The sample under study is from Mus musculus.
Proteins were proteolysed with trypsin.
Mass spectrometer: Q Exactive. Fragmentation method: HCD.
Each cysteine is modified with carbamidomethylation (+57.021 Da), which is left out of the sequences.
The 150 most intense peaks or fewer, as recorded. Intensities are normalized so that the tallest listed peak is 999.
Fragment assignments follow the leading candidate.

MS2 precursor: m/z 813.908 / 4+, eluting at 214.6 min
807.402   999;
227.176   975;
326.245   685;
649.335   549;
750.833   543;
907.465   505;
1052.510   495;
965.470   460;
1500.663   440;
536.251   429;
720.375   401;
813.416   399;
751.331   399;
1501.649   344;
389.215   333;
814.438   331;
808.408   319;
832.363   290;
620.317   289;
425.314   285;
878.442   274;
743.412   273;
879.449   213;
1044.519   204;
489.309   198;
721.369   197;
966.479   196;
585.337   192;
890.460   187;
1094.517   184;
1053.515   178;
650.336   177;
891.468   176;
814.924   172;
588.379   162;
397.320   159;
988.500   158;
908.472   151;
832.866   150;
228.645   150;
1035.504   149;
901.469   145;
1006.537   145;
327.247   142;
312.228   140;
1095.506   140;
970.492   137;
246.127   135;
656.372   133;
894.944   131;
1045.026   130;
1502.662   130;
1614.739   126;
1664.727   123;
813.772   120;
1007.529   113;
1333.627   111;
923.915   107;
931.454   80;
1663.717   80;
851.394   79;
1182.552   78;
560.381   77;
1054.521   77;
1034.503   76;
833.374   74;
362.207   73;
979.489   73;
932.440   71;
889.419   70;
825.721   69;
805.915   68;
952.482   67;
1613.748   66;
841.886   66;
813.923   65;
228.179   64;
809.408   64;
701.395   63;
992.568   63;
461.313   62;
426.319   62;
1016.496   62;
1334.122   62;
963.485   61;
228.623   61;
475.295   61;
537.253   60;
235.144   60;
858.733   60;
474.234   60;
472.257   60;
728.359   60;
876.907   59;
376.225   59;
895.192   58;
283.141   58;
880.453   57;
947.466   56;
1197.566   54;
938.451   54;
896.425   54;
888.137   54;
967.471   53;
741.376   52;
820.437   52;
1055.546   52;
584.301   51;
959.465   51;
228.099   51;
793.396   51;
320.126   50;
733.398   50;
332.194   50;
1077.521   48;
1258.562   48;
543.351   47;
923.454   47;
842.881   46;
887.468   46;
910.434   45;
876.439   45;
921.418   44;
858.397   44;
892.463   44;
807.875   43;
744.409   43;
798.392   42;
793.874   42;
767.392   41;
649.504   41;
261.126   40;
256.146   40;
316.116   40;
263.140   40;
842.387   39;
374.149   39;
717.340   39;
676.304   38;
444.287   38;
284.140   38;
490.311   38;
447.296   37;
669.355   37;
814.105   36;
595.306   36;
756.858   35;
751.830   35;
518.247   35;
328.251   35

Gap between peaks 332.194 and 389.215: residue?
Measured gap 57.021 versus residue mass 57.021: a match to glycine (G).

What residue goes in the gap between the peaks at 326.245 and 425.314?
They sit 99.069 apart, and that matches valine (V) (residue mass 99.068).

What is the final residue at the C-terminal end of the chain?
Lysine, i.e. K.

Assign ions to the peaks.
b2: 227.176
b2 isotope: 228.179
int(VY-CO): 235.144
int(PW-CO): 256.146
int(YP): 261.126
int(VY): 263.140
int(PW): 284.140
int(LVV): 312.228
int(FGD): 320.126
b3: 326.245
b3 isotope: 327.247
b3 2nd isotope: 328.251
y3: 332.194
int(VVY): 362.207
y4: 389.215
a4: 397.320
b4: 425.314
b4 isotope: 426.319
y10-H2O++: 474.234
int(LVVY): 475.295
y11-NH3++: 518.247
y5: 536.251
y5 isotope: 537.253
a5: 560.381
y6-CH4SO: 585.337
b5: 588.379
y6: 649.335
y6 isotope: 650.336
y7-CH4SO: 656.372
b11-H2O++: 701.395
y7: 720.375
y8-CH4SO: 743.412
y8-CH4SO isotope: 744.409
y8: 807.402
y8 isotope: 808.408
y8 2nd isotope: 809.408
b14-NH3++: 876.439
y9: 878.442
y9 isotope: 879.449
y9 2nd isotope: 880.453
y10-H2O: 947.466
y10: 965.470
y10 isotope: 966.479
y11-H2O: 1034.503
b17-H2O++: 1035.504
b17++: 1044.519
b17++ isotope: 1045.026
y11: 1052.510
y11 isotope: 1053.515
y11 2nd isotope: 1054.521
y22-H2O++: 1182.552

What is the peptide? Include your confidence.
  LLVVYPWTQRYFDSFGDLSSASAIM[Oxidation]GNAK [very strong]